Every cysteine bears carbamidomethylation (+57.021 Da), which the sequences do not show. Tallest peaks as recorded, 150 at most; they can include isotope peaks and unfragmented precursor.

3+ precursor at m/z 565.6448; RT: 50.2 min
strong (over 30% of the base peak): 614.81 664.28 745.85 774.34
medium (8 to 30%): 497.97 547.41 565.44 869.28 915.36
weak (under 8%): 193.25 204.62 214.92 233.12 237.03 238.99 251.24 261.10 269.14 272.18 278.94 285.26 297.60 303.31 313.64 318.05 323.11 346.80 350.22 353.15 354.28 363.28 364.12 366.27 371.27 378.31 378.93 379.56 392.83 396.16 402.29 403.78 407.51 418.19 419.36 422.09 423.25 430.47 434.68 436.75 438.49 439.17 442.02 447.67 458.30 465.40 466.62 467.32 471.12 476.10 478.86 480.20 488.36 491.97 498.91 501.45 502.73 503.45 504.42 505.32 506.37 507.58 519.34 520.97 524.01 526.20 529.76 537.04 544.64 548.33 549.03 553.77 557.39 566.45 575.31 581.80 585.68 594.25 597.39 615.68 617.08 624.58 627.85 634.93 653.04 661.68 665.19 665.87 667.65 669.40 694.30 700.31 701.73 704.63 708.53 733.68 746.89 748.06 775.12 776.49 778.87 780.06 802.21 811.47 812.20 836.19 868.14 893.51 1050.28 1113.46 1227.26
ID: FGYVDVVIEQ(+0.98)LKQR
Assignment confidence: high, 90%
Competing matches: FGYVDVVIEQLKQ(+0.98)R - very low, 5%
These differ only in where the modification sits.
Elemental formula: C78H123N19O23 | Share of listed intensity explained: 49% | Bonds covered: 7 of 13 | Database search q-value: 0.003 | Protein's organism: Trichococcus patagoniensis | Measured neutral mass: 1693.913 Da | Residues whose order the peaks leave open: E9-R14
Assignments for the leading candidate:
915.36 y7
458.30 y7^2
557.39 y9^2
614.81 y10^2
664.28 y11^2
745.85 y12^2
497.97 y12^3
774.34 y13^2
893.51 b8

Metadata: The biological source of the sample is Trichococcus patagoniensis. Sample details: strain: DSM 18806T; material: cells; treatment: growth at 30 °C; extract: French press lysate, in-gel tryptic digest; fraction: gel slice a. Cleavage enzyme: trypsin. MS instrument: LTQ Orbitrap | fragmentation: CID. The fragment scans are low resolution (about ±0.5 m/z).